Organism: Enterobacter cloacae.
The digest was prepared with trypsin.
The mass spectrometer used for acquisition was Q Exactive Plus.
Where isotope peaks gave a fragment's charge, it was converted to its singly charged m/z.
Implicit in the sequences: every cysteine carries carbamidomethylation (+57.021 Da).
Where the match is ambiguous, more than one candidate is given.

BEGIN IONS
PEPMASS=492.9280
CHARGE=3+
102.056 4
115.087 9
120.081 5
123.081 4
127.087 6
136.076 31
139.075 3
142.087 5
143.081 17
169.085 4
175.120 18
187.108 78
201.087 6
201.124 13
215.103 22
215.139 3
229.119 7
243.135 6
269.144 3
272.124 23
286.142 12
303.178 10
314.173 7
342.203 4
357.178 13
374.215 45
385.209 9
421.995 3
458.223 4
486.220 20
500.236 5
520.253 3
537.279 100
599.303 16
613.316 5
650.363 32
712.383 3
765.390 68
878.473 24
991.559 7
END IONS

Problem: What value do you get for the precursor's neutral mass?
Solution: From (m/z − 1.00728) × 3 we get 1475.762 Da.

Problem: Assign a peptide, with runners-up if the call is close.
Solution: DVAAELLDIYAQR [confident, 99%]

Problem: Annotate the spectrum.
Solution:
E immonium: 102.056
int AA-CO: 115.087
Y immonium: 136.076
int AA: 143.081
y1+: 175.120
a2+: 187.108
int AE: 201.087
int LD-CO: 201.124
b2+: 215.103
int EL-CO: 215.139
int LD: 229.119
int EL: 243.135
y4++: 269.144
int AAE: 272.124
b3+: 286.142
y2+: 303.178
int AEL: 314.173
int LLD: 342.203
b4+: 357.178
y3+: 374.215
int AAEL: 385.209
a5+: 458.223
b5+: 486.220
y4-NH3+: 520.253
y4+: 537.279
b6+: 599.303
y5+: 650.363
b7+: 712.383
y6+: 765.390
y7+: 878.473
y8+: 991.559

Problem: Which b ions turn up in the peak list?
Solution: b2, b3, b4, b5, b6 and b7.